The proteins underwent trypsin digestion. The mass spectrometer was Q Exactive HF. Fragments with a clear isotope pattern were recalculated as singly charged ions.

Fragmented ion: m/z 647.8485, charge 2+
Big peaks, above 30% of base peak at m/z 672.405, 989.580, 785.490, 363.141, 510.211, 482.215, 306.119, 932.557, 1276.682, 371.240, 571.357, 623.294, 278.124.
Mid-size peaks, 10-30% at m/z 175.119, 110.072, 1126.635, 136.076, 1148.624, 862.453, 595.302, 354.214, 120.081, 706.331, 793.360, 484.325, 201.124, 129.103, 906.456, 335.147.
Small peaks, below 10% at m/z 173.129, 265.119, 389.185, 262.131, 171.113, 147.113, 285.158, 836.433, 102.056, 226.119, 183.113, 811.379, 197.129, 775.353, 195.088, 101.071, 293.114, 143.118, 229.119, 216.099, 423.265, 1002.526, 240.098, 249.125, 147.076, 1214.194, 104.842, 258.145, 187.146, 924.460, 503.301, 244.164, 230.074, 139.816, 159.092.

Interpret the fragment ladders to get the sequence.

From precursor m/z 647.8485 and charge 2+, the neutral mass comes to 1293.682 Da.

y ladder (C-terminus first), start = water + proton (19.018):
y1 175.119: +156.101 = R
y3 371.240: +196.121 = a mass that would fit P + V
y4 484.325: +113.085 = L/I
y5 571.357: +87.032 = S
y6 672.405: +101.048 = T
y7 785.490: +113.085 = L/I
y8 932.557: +147.067 = F
y9 989.580: +57.023 = G
y10 1126.635: +137.055 = H
From the last y ion to the intact peptide (MH+): 168.05 = residues left unassigned

Here is the b series, read from the N-terminus and starting from a proton (1.007):
b? 306.119: +305.112 = residues left unassigned
b? 363.141: +57.022 = G
b? 510.211: +147.070 = F
b? 623.294: +113.083 = L/I
b? 811.379: +188.085 = a mass that would fit S + T
b? 924.460: +113.081 = L/I
(MH+ - H2O) less the final b ion: 352.22 = residues left unassigned

What the steps support is {168.05}HGFLTSL{196.121}R; they leave the rest open. L is written for L/I.

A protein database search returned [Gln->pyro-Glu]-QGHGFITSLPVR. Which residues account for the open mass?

[Gln->pyro-Glu]-QG accounts for the 168.05 gap (calc. 168.053).
PV accounts for the 196.121 gap (calc. 196.121).
Whole peptide: calculated 1293.683 Da, measured 1293.682.

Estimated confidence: 99%
What each peak is: 672.41 = y6, 989.58 = y9, 785.49 = y7, 363.14 = b4, 510.21 = b5, 482.22 = a5, 306.12 = b3, 932.56 = y8, 371.24 = y3, 571.36 = y5, 623.29 = b6, 278.12 = a3, 175.12 = y1, 110.07 = imm H, 1126.64 = y10, 595.30 = a6, 354.21 = y3-17, 120.08 = imm F, 706.33 = b7-18, 793.36 = b8-18, 484.33 = y4, 201.12 = internal SL, 906.46 = b9-18, 335.15 = a4, 173.13 = internal SL-28, 183.11 = internal SL-18, 811.38 = b8, 197.13 = internal PV, 195.09 = internal GH, 101.07 = imm Q, 924.46 = b9